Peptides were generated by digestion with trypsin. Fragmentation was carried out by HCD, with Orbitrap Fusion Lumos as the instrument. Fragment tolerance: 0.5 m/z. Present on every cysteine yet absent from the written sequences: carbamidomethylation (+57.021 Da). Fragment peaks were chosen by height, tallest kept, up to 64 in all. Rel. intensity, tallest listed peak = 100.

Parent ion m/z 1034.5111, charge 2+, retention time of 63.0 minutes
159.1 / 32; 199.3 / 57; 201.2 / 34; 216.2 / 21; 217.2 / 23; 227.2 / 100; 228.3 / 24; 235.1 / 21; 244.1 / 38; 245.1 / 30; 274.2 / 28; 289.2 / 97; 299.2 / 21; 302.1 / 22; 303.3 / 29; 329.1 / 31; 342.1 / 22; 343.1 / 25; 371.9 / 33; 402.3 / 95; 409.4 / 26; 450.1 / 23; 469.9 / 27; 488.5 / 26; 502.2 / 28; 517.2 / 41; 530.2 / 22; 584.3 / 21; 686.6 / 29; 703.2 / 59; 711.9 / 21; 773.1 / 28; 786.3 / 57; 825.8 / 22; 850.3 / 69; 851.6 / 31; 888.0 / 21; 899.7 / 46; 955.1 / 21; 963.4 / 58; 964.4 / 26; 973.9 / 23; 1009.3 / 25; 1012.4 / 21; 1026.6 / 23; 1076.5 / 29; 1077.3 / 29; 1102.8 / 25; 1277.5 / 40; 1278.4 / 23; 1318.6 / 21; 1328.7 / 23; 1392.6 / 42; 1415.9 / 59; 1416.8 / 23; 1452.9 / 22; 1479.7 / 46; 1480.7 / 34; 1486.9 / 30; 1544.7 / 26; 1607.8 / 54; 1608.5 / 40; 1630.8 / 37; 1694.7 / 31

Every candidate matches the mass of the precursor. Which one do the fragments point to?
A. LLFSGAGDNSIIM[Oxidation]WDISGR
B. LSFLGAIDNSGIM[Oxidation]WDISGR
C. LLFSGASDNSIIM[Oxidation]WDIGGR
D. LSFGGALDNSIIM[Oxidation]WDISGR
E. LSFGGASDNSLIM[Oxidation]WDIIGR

Select C (LLFSGASDNSIIM[Oxidation]WDIGGR).

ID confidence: secure, 99%
Ion assignments:
159.1	imm(W)
199.3	a2
227.2	b2
289.2	y3
402.3	y4
517.2	y5
703.2	y6
850.3	y7
963.4	y8
964.4	y8 iso1
1076.5	y9
1277.5	y11
1278.4	y11 iso1
1392.6	y12
1479.7	y13
1480.7	y13 iso1
1607.8	y15
1694.7	y16